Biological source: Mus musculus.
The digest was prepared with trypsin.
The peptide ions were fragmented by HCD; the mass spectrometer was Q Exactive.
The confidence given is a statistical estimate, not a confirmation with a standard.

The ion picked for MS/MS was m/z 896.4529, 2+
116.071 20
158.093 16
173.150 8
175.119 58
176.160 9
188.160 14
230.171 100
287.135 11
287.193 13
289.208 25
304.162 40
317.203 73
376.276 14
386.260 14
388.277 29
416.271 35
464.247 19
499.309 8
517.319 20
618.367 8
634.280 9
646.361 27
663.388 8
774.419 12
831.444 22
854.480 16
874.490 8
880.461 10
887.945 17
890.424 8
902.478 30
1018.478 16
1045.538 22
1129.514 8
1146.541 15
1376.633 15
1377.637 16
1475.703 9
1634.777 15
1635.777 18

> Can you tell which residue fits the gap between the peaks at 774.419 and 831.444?
The gap comes to 57.025. The residue that fits is glycine (G), residue mass 57.021.

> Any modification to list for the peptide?
Yes. The peptide carries the following: a TMT 6/10/11-plex tag on the N-terminus and methylation on E8.

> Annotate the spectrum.
175.119: y(1) | 304.162: y(2) | 634.280: y(5) | 890.424: y(7) | 1018.478: y(9) | 1146.541: y(10) | 1376.633: y(12) | 1475.703: y(13) | 317.203: b(1) | 416.271: b(2) | 517.319: b(3) | 646.361: b(4) | 774.419: b(5) | 831.444: b(6) | 902.478: b(7) | 1045.538: b(8) | 158.093: y(1)-NH3 | 287.135: y(2)-NH3 | 1129.514: y(10)-NH3 | 499.309: b(3)-H2O | 289.208: a(1) | 388.277: a(2) | 618.367: a(4) | 874.490: a(7) | 887.945: parent-NH3^2 | 230.171: cleaved tag | 1377.637: y(12) iso1

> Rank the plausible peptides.
- (tmt)-SVTEQGAE(me)LSNEER, 0.90

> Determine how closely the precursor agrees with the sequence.
The computed m/z is 896.4497; the error is therefore +3.5 ppm.

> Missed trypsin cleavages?
None.